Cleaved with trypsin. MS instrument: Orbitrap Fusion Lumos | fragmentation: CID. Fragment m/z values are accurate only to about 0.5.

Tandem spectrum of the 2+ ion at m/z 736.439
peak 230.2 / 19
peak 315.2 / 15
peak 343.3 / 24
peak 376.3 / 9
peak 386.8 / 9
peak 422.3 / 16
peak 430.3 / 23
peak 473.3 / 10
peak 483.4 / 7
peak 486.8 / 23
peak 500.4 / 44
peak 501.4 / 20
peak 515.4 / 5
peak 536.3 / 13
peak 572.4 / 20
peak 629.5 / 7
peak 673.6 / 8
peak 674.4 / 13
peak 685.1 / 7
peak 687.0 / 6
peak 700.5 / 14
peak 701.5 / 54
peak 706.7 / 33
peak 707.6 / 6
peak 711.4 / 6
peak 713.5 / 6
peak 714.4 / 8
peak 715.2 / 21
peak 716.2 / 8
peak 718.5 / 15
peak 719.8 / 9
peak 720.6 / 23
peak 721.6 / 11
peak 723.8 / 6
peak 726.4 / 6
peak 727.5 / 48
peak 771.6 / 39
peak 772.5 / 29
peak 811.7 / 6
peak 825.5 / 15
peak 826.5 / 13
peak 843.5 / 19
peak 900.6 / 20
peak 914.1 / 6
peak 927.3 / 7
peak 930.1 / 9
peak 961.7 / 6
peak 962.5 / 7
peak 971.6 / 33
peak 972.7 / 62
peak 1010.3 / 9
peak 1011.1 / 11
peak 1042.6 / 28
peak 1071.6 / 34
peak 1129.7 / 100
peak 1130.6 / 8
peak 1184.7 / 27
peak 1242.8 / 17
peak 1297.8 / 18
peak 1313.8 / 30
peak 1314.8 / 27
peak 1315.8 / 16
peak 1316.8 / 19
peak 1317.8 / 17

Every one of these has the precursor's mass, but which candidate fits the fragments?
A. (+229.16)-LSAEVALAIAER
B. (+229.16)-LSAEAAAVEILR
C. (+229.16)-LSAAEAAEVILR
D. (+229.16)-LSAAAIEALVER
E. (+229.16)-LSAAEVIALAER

(C)
The b and y ion matches total 8 for A, 16 for B, 19 for C, 10 for D and 11 for E.

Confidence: 99%
Fragment assignments:
315.2: a1+
343.3: b1+
430.3: b2+
473.3: a3+
500.4: y4+
501.4: b3+
572.4: b4+
629.5: y5+
700.5: y6+
701.5: b5+
727.5: precursor-H2O++
771.6: y7+
825.5: b7-H2O+
843.5: b7+
900.6: y8+
971.6: y9+
972.7: b8+
1042.6: y10+
1071.6: b9+
1129.7: y11+
1130.6: y11+ isotope
1184.7: b10+
1297.8: b11+